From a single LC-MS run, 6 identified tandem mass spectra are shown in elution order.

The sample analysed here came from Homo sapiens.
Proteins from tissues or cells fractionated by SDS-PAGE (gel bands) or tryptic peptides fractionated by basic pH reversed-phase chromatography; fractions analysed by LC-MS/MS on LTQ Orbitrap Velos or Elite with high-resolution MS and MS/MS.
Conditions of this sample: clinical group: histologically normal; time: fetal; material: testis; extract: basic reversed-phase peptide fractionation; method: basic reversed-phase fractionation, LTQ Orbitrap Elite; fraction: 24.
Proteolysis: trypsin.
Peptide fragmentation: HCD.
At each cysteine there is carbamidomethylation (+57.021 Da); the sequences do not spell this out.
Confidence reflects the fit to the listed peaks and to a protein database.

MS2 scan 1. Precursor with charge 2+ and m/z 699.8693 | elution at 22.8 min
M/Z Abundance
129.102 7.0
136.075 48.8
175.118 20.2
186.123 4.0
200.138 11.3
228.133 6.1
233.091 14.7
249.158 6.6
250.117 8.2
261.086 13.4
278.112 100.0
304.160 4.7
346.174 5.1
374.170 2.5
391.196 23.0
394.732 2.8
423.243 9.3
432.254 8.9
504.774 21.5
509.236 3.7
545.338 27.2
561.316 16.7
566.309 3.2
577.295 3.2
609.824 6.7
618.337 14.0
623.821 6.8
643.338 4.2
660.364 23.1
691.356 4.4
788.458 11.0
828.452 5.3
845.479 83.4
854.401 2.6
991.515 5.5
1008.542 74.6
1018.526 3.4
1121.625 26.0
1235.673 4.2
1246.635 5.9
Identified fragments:
- 175.118: y_1 +R
- 304.160: y_2 +E
- 432.254: y_3 +K
- 545.338: y_4 +I
- 660.364: y_5 +D
- 788.458: y_6 +K
- 394.732: y_6++
- 845.479: y_7 +G
- 423.243: y_7++
- 1008.542: y_8 +Y
- 504.774: y_8++
- 1121.625: y_9 +L
- 561.316: y_9++
- 1235.673: y_10 +N
- 618.337: y_10++
- 278.112: b_2 +YN
- 391.196: b_3 +L
- 854.401: b_7
- 643.338: y_5-NH3
- 828.452: y_7-NH3
- 991.515: y_8-NH3
- 609.824: y_10-NH3++
- 261.086: b_2-NH3
- 374.170: b_3-NH3
- 250.117: a_2
- 691.356: precursor-NH3++
- 186.123: GK internal
- 200.138: NL-CO internal
- 228.133: NL internal
- 136.075: imm. Y
Match: YNLYGKDIKER
Chance of being right: 0.99

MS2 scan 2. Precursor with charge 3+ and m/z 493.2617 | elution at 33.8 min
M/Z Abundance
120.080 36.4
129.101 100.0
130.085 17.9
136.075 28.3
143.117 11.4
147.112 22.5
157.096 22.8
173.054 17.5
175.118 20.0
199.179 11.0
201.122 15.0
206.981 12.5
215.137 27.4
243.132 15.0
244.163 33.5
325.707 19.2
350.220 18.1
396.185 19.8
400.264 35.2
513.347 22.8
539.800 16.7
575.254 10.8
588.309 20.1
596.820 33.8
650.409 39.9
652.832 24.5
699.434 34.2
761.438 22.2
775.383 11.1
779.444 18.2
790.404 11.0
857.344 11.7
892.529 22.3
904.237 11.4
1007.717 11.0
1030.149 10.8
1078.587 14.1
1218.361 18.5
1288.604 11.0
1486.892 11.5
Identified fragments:
- 147.112: y_1 +K
- 244.163: y_2 +P
- 400.264: y_3 +R
- 513.347: y_4 +I
- 650.409: y_5 +H
- 325.707: y_5++
- 779.444: y_6 +E
- 892.529: y_7 +L
- 1078.587: y_9 +GE
- 539.800: y_9++
- 596.820: y_10++ +N
- 157.096: b_1 +[Carbamyl]-L
- 130.085: y_1-NH3
- 761.438: y_6-H2O
- 588.309: y_10-NH3++
- 652.832: y_11-NH3++
- 129.101: a_1
- 215.137: EL-CO internal
- 243.132: EL internal
Match: [Carbamyl]-LENGELEHIRPK
Chance of being right: 0.99

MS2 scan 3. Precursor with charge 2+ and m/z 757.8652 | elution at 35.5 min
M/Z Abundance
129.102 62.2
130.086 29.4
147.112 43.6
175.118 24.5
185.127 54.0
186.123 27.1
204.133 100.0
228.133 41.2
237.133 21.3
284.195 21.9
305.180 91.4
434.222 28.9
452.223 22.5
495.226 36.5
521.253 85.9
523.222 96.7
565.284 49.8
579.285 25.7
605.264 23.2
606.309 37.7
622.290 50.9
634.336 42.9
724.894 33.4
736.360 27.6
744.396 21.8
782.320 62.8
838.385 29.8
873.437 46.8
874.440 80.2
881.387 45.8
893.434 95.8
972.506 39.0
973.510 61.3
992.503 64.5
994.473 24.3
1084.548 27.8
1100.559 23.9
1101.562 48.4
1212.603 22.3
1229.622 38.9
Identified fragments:
- 147.112: y_1 +K
- 204.133: y_2 +G
- 305.180: y_3 +T
- 434.222: y_4 +E
- 521.253: y_5 +S
- 634.336: y_6 +I
- 893.434: y_8 +CV
- 992.503: y_9 +V
- 565.284: y_10++ +H
- 523.222: b_4
- 622.290: b_5 +V
- 782.320: b_6 +C
- 881.387: b_7 +V
- 994.473: b_8 +I
- 129.102: y_1-H2O
- 130.086: y_1-NH3
- 186.123: y_2-H2O
- 605.264: b_5-NH3
- 495.226: a_4
- 228.133: LN internal
- 237.133: HV internal
Match: [Carbamyl]-DLNHVCVISETGK
Chance of being right: 0.99

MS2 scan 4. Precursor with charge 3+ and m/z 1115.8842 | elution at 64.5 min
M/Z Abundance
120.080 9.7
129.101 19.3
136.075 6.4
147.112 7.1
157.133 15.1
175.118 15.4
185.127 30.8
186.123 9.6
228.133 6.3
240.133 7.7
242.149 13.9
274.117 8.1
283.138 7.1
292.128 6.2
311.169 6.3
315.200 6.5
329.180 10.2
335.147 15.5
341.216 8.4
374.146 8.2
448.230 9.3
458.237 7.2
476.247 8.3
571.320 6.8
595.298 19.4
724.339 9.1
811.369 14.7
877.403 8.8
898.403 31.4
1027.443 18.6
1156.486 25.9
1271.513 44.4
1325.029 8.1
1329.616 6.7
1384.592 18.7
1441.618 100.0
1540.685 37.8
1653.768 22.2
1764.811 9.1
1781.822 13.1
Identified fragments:
- 175.118: y_1 +R
- 335.147: y_2 +C
- 448.230: y_3 +I
- 595.298: y_4 +F
- 724.339: y_5 +E
- 811.369: y_6 +S
- 898.403: y_7 +S
- 1027.443: y_8 +E
- 1156.486: y_9 +E
- 1271.513: y_10 +D
- 1384.592: y_11 +L
- 1441.618: y_12 +G
- 1540.685: y_13 +V
- 1653.768: y_14 +L
- 1781.822: y_15 +Q
- 1329.616: y_22++
- 185.127: b_2 +LA
- 1764.811: y_15-NH3
- 571.320: b_6-H2O
- 157.133: a_2
- 228.133: VQ internal
- 242.149: QL internal
- 274.117: GSF-H2O internal
- 292.128: GSF internal
- 329.180: ALGS internal
- 341.216: VQL internal
- 120.080: imm. F
- 136.075: imm. Y
Match: LALGSFVEEYNNKVQLVGLDEESSEFICR
Chance of being right: 0.99

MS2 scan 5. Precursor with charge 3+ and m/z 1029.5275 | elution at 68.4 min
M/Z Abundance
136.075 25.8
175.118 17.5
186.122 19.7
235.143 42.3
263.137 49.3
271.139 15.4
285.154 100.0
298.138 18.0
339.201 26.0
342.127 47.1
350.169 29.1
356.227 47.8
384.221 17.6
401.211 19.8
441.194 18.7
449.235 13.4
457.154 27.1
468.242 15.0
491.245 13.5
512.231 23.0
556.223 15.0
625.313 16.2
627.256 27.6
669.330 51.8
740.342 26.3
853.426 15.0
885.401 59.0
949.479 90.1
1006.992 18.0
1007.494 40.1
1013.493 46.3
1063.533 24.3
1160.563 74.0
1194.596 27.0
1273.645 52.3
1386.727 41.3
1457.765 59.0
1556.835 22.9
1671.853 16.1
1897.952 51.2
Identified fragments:
- 175.118: y_1 +R
- 401.211: y_3 +PE
- 669.330: y_6 +GPN
- 885.401: y_8 +SE
- 1013.493: y_9 +K
- 1160.563: y_10 +F
- 1273.645: y_11 +L
- 1386.727: y_12 +L
- 1457.765: y_13 +A
- 1556.835: y_14 +V
- 1671.853: y_15 +D
- 1897.952: y_17 +PE
- 949.479: y_17++
- 1006.992: y_18++ +D
- 1063.533: y_19++ +I
- 1194.596: y_21++ +YV
- 285.154: b_3 +LGN
- 384.221: b_4 +V
- 356.227: a_4
- 235.143: VY-CO internal
- 263.137: VY internal
- 271.139: GNV internal
- 342.127: DPE internal
- 350.169: SVY internal
- 441.194: PEDV internal
- 449.235: SVYV internal
- 457.154: DPED internal
- 491.245: YVID internal
- 512.231: PEDVA internal
- 625.313: PEDVAL internal
- 136.075: imm. Y
- 1007.494: y_18++ iso1
Match: LGNVESVYVIDPEDVALLFKSEGPNPER
Chance of being right: 0.99

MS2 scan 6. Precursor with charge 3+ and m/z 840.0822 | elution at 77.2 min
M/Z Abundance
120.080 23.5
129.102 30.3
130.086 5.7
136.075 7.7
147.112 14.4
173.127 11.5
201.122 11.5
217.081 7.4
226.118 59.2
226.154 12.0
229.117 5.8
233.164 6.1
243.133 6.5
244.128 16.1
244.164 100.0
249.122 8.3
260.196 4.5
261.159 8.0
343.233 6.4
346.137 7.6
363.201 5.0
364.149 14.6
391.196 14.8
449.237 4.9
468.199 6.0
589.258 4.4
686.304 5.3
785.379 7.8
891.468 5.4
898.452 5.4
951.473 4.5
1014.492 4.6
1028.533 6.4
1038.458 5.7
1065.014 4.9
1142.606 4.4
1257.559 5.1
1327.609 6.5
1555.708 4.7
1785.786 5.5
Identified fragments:
- 147.112: y_1 +K
- 244.164: y_2 +P
- 343.233: y_3 +V
- 891.468: y_8
- 1028.533: y_9 +H
- 244.128: b_2 +[Carbamyl]-SL
- 391.196: b_3 +F
- 129.102: y_1-H2O
- 130.086: y_1-NH3
- 226.154: y_2-H2O
- 226.118: b_2-H2O
- 589.258: b_5-H2O
- 363.201: a_3
- 201.122: DL-CO internal
- 217.081: TD internal
- 229.117: DL internal
- 233.164: LF-CO internal
- 243.133: LE internal
- 249.122: FT internal
- 261.159: LF internal
- 346.137: FTD-H2O internal
- 364.149: FTD internal
- 468.199: HCVA internal
- 120.080: imm. F
Match: [Carbamyl]-SLFTDLEAENDVLHCVAFAVPK
Chance of being right: 0.90